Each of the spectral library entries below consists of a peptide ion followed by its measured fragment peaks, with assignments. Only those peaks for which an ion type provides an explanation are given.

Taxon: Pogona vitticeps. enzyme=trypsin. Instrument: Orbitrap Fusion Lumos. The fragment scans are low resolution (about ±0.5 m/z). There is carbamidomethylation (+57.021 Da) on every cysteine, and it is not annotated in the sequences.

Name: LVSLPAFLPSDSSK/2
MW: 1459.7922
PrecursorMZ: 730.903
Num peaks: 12
185.21 8 a2
213.18 10 b2
282.21 12 b3-H2O
300.17 12 b3
524.75 17 y10++
620.33 27 y6
733.45 12 y7
880.45 15 y8
938.40 8 b9
951.47 14 y9
1048.58 100 y10
1248.73 20 y12
How sure: 99%